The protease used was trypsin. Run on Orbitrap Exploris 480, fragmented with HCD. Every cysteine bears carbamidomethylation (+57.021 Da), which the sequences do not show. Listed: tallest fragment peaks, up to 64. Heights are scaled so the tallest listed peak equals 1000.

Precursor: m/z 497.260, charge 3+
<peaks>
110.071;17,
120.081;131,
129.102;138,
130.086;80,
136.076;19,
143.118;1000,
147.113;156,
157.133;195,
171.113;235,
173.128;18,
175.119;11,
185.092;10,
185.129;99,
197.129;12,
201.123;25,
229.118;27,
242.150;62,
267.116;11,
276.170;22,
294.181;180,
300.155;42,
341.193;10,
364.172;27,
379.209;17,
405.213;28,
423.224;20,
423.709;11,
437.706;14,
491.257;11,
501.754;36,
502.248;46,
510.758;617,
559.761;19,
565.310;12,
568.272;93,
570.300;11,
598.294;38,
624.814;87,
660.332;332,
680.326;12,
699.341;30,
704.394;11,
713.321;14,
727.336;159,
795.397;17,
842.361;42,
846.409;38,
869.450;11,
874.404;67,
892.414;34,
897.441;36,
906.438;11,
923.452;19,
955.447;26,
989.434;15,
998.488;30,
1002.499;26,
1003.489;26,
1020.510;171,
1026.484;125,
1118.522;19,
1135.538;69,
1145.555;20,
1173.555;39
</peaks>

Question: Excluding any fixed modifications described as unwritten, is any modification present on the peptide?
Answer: Nope.

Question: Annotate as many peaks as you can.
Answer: 147.113: y1, 294.181: y2, 423.224: y3, 680.326: y5, 923.452: y7, 1020.510: y8, 510.758: y8²⁺, 1135.538: y9, 568.272: y9²⁺, 624.814: y10²⁺, 660.332: y11²⁺, 171.113: b2, 242.150: b3, 129.102: y1-H2O, 130.086: y1-NH3, 276.170: y2-H2O, 405.213: y3-H2O, 906.438: y7-NH3, 1002.499: y8-H2O, 1003.489: y8-NH3, 501.754: y8-H2O²⁺, 502.248: y8-NH3²⁺, 559.761: y9-NH3²⁺, 143.118: a2, 491.257: precursor-H2O³⁺, 157.133: int(IA-CO), 185.092: int(PS), 185.129: int(IA), 201.123: int(LD-CO), 229.118: int(LD), 300.155: int(ALD), 341.193: int(PSR), 598.294: int(PSRQE), 727.336: int(PSRQEE), 120.081: Imm-F

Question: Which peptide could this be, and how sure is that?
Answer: GIALDPSRQEEFK
Chance of being right: 0.99

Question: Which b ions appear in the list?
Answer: b2 and b3.

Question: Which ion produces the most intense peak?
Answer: m/z 143.118 is assigned as a2, that is, the first 2 residues (GI), charge 1+, minus CO.

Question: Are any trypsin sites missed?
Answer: 1, on the C-terminal side of R8.

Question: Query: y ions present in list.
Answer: y1, y2, y3, y5, y7, y8, y9, y10 and y11.